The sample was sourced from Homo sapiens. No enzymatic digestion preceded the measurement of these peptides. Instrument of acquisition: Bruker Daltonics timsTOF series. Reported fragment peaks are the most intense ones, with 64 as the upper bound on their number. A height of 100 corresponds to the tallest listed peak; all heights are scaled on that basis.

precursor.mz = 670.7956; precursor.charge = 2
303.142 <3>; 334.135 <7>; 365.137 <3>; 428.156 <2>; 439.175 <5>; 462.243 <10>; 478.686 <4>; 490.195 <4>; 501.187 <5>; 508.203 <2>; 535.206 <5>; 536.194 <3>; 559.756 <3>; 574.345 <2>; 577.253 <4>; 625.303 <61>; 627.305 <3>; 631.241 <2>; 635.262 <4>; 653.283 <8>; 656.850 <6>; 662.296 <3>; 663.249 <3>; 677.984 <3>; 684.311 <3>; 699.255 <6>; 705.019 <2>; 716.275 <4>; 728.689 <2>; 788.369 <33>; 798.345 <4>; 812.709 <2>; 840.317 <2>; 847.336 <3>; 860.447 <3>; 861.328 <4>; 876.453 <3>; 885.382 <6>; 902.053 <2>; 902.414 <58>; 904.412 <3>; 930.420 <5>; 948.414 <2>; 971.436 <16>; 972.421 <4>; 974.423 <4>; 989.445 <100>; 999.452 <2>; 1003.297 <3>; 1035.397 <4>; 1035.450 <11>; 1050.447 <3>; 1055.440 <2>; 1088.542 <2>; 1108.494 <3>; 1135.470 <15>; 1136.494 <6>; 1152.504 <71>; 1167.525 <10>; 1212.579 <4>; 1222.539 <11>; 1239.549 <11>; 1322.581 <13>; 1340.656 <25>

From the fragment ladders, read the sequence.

Neutral mass 1339.577 Da (precursor m/z 670.7956, 2+).

The y-ion series, read from the C-terminus, with a start of 19.018 (water plus a proton):
y? 462.243: +443.225 = a gap, not read here
y? 625.303: +163.060 = Y
y? 788.369: +163.066 = Y
y? 902.414: +114.045 = N
y? 989.445: +87.031 = S
y? 1152.504: +163.059 = Y
y? 1239.549: +87.045 = S
The whole peptide (MH+) lies 101.03 above the last y ion, matching T

b ladder, starting at 1.007 for a proton, read from the N-terminus:
b? 439.175: +438.168 = a gap, not read here
b? 716.275: +277.100 = a mass that would fit N + Y
b? 1035.450: +319.175 = a mass that would fit R + Y
b? 1136.494: +101.044 = T
The last b ion falls 186.08 short of MH+ minus water, which corresponds to W

Across the two ladders, b 1035.450 to the complement of y 462.243: 156.10 = R

TSYSNYYRTW matches; calculated mass 1339.583 Da.

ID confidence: confident
Explained peaks:
y3	462.24
y4	625.30
y5	788.37
y6	902.41
y7	989.45
y8	1152.50
y9	1239.55
b4	439.18
b6	716.28
b8	1035.45
b9	1136.49
y6-17	885.38
y7-18	971.44
y7-17	972.42
y8-17	1135.47
b3-18	334.14
b5-18	535.21
b5-17	536.19
b6-17	699.26
b7-18	861.33
b9-18(2+)	559.76
a9	1108.49
parent-17(2+)	662.30